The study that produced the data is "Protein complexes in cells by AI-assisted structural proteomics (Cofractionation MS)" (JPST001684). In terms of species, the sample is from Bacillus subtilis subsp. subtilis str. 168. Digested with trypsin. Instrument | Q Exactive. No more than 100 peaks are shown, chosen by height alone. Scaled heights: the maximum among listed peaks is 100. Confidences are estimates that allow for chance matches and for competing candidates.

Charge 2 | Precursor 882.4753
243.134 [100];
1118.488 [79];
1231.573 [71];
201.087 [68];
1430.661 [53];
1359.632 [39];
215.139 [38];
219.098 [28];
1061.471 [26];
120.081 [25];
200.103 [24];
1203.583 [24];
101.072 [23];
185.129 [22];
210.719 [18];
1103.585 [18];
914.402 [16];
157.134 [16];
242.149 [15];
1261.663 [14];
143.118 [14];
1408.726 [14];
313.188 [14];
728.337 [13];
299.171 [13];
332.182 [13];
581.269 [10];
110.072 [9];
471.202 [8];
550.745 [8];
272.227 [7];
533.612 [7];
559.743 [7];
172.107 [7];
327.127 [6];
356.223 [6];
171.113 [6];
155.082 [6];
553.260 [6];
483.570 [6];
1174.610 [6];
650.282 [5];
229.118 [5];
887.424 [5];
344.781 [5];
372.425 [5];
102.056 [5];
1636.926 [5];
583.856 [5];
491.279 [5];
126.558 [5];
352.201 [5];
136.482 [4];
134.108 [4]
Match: VE(me)IFSAGEIVDVTGVSK [tentative]
Measured neutral mass: 1762.936 Da
Peaks accounted for:
102.056	immonium E
120.081	immonium F
215.139	a2
243.134	b2
356.223	b3
491.279	y5
1103.585	y11
1174.610	b11
1261.663	y13
1408.726	y14